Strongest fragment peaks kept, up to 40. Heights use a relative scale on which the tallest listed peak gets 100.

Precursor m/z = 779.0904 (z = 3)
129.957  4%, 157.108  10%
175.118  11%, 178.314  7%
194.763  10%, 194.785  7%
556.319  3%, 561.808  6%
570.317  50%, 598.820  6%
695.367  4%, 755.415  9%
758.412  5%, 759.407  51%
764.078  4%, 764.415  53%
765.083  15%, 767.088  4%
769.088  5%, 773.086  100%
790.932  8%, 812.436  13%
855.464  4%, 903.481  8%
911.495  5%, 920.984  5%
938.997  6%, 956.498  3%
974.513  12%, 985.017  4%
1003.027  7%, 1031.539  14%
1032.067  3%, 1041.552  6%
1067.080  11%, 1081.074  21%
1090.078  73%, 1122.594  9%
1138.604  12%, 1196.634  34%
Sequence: RPLGATTGTAGRPSTVGPGAAAGGVR
Confidence: almost certain
PTMs: none
Chemical formula: C97H167N35O32
From protein: BY PROTMAP: gi|647401328|emb|CDR47500.1| RHTO0S14e04324g1_1 [Rhodosporidium toruloides] (FGENESH: predicted gene_2.675, A0A0K3CAS6)
Residues: 153-178
Taxon: Rhodotorula toruloides
Neutral mass: 2334.249 Da
Order taken from the database: T6-T9, A10-R12, P13-T15, P18-A20
Matched peaks:
129.957  4% [unassigned], 157.108  10% [y1-H2O]
175.118  11% [y1], 178.314  7% [unassigned]
194.763  10% [unassigned], 194.785  7% [unassigned]
556.319  3% [unassigned], 561.808  6% [b12-NH3++]
570.317  50% [b12++], 598.820  6% [y14++]
695.367  4% [unassigned], 755.415  9% [y9]
758.412  5% [unassigned], 759.407  51% [unassigned]
764.078  4% [unassigned], 764.415  53% [unassigned]
765.083  15% [unassigned], 767.088  4% [unassigned]
769.088  5% [unassigned], 773.086  100% [precursor-H2O+++]
790.932  8% [b17++], 812.436  13% [y10]
855.464  4% [b9], 903.481  8% [b20++]
911.495  5% [y11], 920.984  5% [y21++]
938.997  6% [b21++], 956.498  3% [y22++]
974.513  12% [b22++], 985.017  4% [y23++]
1003.027  7% [b23++], 1031.539  14% [b24++]
1032.067  3% [unassigned], 1041.552  6% [y24++]
1067.080  11% [unassigned], 1081.074  21% [b25++]
1090.078  73% [y25++], 1122.594  9% [b12-NH3]
1138.604  12% [unassigned], 1196.634  34% [y14]

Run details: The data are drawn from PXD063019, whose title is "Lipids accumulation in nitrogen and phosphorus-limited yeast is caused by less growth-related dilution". Species listed for the study: Yarrowia lipolytica and Rhodotorula toruloides. Recorded for this sample: strain: IFO0880; material: cells; method: label-free data-dependent acquisition, Orbitrap Fusion Lumos. Proteins were cut into peptides with trypsin. Ion dissociation was performed by HCD.